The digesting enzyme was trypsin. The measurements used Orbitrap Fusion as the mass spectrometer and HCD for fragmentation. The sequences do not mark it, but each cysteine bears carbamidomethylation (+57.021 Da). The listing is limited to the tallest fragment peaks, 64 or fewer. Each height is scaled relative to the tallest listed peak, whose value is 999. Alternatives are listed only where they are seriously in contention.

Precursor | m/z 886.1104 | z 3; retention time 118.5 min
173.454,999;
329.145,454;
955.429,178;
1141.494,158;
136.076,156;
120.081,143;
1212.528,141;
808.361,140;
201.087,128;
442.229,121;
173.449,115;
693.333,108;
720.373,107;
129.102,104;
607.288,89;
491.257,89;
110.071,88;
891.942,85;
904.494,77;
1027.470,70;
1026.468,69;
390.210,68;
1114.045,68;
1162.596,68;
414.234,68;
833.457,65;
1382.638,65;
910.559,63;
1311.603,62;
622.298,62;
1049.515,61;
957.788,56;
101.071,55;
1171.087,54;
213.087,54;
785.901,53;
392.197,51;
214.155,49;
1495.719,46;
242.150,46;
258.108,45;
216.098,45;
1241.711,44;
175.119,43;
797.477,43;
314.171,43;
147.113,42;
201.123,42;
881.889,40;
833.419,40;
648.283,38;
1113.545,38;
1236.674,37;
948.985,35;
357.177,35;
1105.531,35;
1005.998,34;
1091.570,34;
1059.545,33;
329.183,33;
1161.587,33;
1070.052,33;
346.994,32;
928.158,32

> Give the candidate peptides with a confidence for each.
AEQIPFFSQIIAVADAFDAMTTNR (prob. 99%)

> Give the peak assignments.
101.07 (imm Q), 120.08 (imm F), 175.12 (y1), 201.09 (b2), 242.15 (AVA internal), 258.11 (ADA internal), 329.15 (b3), 329.18 (SQI internal), 357.18 (AVAD internal), 390.21 (y3), 392.20 (PFF internal), 414.23 (a4), 442.23 (b4), 491.26 (y4), 607.29 (PFFSQ internal), 622.30 (y5), 693.33 (y6), 720.37 (PFFSQI internal), 808.36 (y7), 833.42 (b7), 955.43 (y8), 1026.47 (y9), 1027.47 (y9 M+1), 1141.49 (y10), 1161.59 (b10), 1212.53 (y11), 1311.60 (y12), 1382.64 (y13), 1495.72 (y14)

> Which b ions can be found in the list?
b2, b3, b4, b7 and b10.

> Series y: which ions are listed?
y1, y3, y4, y5, y6, y7, y8, y9, y10, y11, y12, y13 and y14.

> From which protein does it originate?
HD/GGDEF domain regulatory protein (SMUL_2142, A0AA86E075, Sulfurospirillum multivorans), residues 343 to 366.